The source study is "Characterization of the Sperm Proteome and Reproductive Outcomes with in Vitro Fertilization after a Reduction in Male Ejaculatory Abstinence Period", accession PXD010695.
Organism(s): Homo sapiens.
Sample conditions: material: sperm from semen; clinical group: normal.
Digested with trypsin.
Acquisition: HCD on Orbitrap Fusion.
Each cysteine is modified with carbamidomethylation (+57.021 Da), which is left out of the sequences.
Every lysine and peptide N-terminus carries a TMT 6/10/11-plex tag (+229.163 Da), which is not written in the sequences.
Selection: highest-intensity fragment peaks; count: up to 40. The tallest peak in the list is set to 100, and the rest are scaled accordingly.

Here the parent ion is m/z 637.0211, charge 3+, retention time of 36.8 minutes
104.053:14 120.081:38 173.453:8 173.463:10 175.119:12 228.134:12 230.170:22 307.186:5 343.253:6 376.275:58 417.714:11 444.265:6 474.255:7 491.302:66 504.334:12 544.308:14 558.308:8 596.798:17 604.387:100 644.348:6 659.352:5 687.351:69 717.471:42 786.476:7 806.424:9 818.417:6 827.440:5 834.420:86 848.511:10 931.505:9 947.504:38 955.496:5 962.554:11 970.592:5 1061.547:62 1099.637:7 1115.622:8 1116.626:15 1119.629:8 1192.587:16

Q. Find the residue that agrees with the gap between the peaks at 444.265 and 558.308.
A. Observed 114.043, residue mass 114.043, matched to asparagine (N).

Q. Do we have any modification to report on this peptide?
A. No.

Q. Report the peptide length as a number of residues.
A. Peptide length = 12 residues.

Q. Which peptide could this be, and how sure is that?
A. VDNEFLNMLLDK [secure]

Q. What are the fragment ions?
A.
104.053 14 Imm-M
120.081 38 Imm-F
173.453 8 ?
173.463 10 ?
175.119 12 ?
228.134 12 int(LN)
230.170 22 cleaved tag
307.186 5 ?
343.253 6 ?
376.275 58 y1
417.714 11 ?
444.265 6 b2
474.255 7 ?
491.302 66 y2
504.334 12 ?
544.308 14 ?
558.308 8 b3
596.798 17 ?
604.387 100 y3
644.348 6 ?
659.352 5 a4
687.351 69 b4
717.471 42 y4
786.476 7 ?
806.424 9 a5
818.417 6 ?
827.440 5 ?
834.420 86 b5
848.511 10 y5
931.505 9 ?
947.504 38 b6
955.496 5 ?
962.554 11 y6
970.592 5 ?
1061.547 62 b7
1099.637 7 ?
1115.622 8 ?
1116.626 15 ?
1119.629 8 ?
1192.587 16 b8
Probable co-eluting peptide: LLCGLLAER, 2+, precursor 637.38. Ions: y1 175.119, b5 786.476, y7 818.417, y8 931.505, b7 970.592, b8 1099.637